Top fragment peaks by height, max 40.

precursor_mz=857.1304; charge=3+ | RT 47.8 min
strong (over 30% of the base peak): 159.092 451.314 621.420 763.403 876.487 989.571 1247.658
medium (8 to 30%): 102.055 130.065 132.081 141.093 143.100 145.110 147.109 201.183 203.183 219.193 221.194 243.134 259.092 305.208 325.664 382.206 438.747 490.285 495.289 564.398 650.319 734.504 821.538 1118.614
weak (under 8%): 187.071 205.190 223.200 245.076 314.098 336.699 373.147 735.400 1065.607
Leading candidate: (itraq8)-GQC(cam)LLIEEWADESLGLK(itraq8)
Conf.: almost certain
Runners-up: none
Mods: an iTRAQ 8-plex tag on the N-terminus, carbamidomethylation on C3 and an iTRAQ 8-plex tag on K17
Calculated monoisotopic mass: 2568.3719 Da
Precursor mass error: -1.0 ppm
Explained intensity: 70%
Backbone bonds with an ion: 13 of 16
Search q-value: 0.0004
From protein: Glutathione S-transferase (MAE_15850, B0JV73)
Location: 88-104
Species: Microcystis aeruginosa
Precursor neutral mass: 2568.369 Da
Assigned peaks: 159.092 immonium W, 876.487 b5, 621.420 y3, 451.314 y1, 763.403 b4, 989.571 b6, 1247.658 b8, 650.319 b3, 1118.614 b7, 259.092 internal EE, 564.398 y2, 734.504 y4, 243.134 internal IE, 821.538 y5, 490.285 b2, 102.055 immonium E, 305.208 whole tag, 245.076 internal DE, 1065.607 y7, 187.071 internal AD, 373.147 internal WAD

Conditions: Biological source: Microcystis aeruginosa. The study asks how phosphorus limitation changes the proteome of the bloom-forming cyanobacterium Microcystis aeruginosa FACHB-905 and its microcystin production. Cultures were grown for 7 days at 5.4, 0.054 or 0 mg/L phosphorus, and biological replicates were combined in one 8-plex iTRAQ experiment. The runs are the 15 SCX fractions of that single labelled mixture. Sample details: strain: FACHB-905; material: cells; medium: BG-11 with varied phosphorus; time: 7 days; mixed conditions: phosphorus 5.4 mg/L (2 replicates), 0.054 mg/L (3 replicates), 0 mg/L (3 replicates); fraction: SCX fraction 5. The protease here was trypsin. Tandem mass spectra were obtained on Q Exactive HF by means of HCD fragmentation.